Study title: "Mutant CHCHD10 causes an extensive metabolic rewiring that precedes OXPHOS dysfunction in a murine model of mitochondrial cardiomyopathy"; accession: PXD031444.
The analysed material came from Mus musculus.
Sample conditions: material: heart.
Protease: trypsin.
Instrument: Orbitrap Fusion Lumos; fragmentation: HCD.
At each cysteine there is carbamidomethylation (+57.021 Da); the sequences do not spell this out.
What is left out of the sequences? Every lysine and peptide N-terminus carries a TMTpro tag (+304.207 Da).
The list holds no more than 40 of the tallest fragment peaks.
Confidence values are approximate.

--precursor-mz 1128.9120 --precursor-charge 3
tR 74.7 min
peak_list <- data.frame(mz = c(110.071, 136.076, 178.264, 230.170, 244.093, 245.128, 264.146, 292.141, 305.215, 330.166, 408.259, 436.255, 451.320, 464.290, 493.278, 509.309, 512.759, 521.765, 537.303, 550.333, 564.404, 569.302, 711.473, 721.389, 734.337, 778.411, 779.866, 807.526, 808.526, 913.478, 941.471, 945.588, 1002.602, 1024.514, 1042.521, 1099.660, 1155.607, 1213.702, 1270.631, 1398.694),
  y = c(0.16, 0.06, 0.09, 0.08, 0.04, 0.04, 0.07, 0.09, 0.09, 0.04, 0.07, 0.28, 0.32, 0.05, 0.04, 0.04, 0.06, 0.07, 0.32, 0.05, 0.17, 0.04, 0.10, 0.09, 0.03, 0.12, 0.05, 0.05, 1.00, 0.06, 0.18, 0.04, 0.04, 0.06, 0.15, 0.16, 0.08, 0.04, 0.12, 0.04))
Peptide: MTPSGYTLDQCIQTGVDNPGHPFIK (0.99)
Modified residues: only the fixed ones | Elemental formula: C137[13C]14H236N34[15N]4O45S2 | Theoretical neutral mass: 3383.7139 Da | Matched intensity: 86% | Bonds covered: 17 of 24 | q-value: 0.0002 | Taxon: Mus musculus | Precursor neutral mass: 3383.714 Da
Peak annotations: 110.071 -> immonium H, 136.076 -> immonium Y, 244.093 -> DQ internal, 245.128 -> PF internal, 292.141 -> PGH internal, 305.215 -> cleaved tag, 330.166 -> TLD internal, 408.259 -> a1, 436.255 -> b1, 451.320 -> y1, 509.309 -> a2, 537.303 -> b2, 550.333 -> y7++, 564.404 -> y2, 711.473 -> y3, 721.389 -> b4, 778.411 -> b5, 808.526 -> y4, 913.478 -> a6, 941.471 -> b6, 945.588 -> y5, 1002.602 -> y6, 1024.514 -> b7-H2O, 1042.521 -> b7, 1099.660 -> y7, 1155.607 -> b8, 1213.702 -> y8, 1270.631 -> b9, 1398.694 -> b10